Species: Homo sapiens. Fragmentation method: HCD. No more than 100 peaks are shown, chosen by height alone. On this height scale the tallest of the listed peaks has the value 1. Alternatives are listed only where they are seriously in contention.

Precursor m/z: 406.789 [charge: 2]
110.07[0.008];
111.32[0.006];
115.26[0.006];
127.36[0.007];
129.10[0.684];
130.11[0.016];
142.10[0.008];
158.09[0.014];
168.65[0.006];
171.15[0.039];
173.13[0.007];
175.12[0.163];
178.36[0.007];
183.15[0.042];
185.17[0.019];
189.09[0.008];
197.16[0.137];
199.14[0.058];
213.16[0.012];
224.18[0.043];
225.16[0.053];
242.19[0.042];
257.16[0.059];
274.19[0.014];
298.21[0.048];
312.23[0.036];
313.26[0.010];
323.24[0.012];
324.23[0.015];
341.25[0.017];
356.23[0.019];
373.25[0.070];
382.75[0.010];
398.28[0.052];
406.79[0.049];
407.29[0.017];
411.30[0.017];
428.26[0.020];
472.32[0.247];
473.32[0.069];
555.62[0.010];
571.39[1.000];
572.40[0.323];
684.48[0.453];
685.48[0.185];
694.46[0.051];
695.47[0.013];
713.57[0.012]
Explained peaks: 158.09 is y1-NH3+; 171.15 is internal VV-CO; 175.12 is y1+; 185.17 is internal IV-CO; 199.14 is internal VV; 213.16 is internal IV; 224.18 is b2-H2O+; 225.16 is b2-NH3+; 242.19 is b2+; 257.16 is y2-NH3+; 274.19 is y2+; 298.21 is internal VVV; 312.23 is internal IVV; 313.26 is a3+; 323.24 is b3-H2O+; 324.23 is b3-NH3+; 341.25 is b3+; 356.23 is y3-NH3+; 373.25 is y3+; 398.28 is precursor-NH3++; 406.79 is precursor++; 407.29 is precursor++ iso1; 411.30 is internal IVVV; 472.32 is y4+; 473.32 is y4+ iso1; 571.39 is y5+; 572.40 is y5+ iso1; 684.48 is y6+; 685.48 is y6+ iso1
Call: KIVVVVR
Estimated confidence: 99%
Runners-up: none close
Chemical formula: C38H73N11O8; Calculated mass: 811.5644 Da; Matched intensity: 75%; Bond coverage: 6 of 6; Protein: Syntenin-2 (SDCBP2, Q9H190); Order taken from the database: none